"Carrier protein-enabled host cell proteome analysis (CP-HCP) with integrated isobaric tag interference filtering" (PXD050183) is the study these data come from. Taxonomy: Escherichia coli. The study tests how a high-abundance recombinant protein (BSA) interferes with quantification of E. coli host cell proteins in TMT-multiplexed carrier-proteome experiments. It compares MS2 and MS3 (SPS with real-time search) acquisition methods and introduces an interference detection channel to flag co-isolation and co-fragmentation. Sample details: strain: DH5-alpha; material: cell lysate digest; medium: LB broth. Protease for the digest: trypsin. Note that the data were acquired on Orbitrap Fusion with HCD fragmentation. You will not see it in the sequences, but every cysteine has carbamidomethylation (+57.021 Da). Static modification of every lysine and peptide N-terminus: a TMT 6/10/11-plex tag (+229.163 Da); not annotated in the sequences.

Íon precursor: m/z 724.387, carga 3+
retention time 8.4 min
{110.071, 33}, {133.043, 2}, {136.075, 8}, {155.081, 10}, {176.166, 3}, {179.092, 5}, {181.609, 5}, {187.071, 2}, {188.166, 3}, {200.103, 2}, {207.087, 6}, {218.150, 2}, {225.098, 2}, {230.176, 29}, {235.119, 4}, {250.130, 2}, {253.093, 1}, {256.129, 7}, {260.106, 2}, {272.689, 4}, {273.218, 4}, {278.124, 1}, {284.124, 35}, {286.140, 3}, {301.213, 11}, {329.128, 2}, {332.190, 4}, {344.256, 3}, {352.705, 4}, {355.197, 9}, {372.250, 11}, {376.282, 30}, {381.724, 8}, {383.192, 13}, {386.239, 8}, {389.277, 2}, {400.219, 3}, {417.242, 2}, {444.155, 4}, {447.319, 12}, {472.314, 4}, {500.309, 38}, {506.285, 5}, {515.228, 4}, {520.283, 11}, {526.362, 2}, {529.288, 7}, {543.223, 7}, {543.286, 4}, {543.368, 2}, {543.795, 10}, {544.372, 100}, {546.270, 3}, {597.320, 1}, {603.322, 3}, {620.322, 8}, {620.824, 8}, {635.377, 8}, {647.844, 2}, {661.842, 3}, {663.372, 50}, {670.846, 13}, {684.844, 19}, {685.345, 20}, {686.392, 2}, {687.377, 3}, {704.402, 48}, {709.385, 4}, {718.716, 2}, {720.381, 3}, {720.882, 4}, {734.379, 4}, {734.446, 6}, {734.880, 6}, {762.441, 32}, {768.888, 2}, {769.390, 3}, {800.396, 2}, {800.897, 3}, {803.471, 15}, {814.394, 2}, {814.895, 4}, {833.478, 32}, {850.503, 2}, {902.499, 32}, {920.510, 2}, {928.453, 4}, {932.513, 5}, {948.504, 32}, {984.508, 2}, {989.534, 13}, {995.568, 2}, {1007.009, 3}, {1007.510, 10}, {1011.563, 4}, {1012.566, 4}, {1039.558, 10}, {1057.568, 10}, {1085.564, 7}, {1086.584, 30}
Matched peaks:
376.282	y1
447.319	y2
544.372	y3
272.689	y3^2
704.402	y4
352.705	y4^2
803.471	y5
932.513	y6
989.534	y7
1086.584	y8
543.795	y8^2
301.213	b1
372.250	b2
500.309	b3
663.372	b4
762.441	b5
833.478	b6
948.504	b7
1085.564	b8
543.286	b8^2
620.322	b10^2
684.844	b11^2
734.379	b12^2
814.394	b13^2
526.362	y3-H2O
686.392	y4-H2O
687.377	y4-NH3
603.322	y9-H2O^2
273.218	a1
344.256	a2
472.314	a3
635.377	a4
734.446	a5
920.510	a7
1057.568	a8
718.716	precursor-NH3^3
155.081	internal PG
187.071	internal AS(+27.99)
200.103	internal AQ
225.098	internal S(+27.99)H-CO
235.119	internal HP
253.093	internal S(+27.99)H
260.106	internal VC
284.124	internal PGE
286.140	internal VAS(+27.99)
329.128	internal CPA
383.192	internal PGEV
543.223	internal PGEVC
110.071	Imm-H
133.043	Imm-C(cam)
136.075	Imm-Y
620.824	b10^2 M+1
685.345	b11^2 M+1
734.880	b12^2 M+1
814.895	b13^2 M+1
Best candidate: AAQYVAS(+27.99)HPGEVCPAK, likely, 80%; anything else, long shot, 20%
Measured neutral mass: 2170.139 Da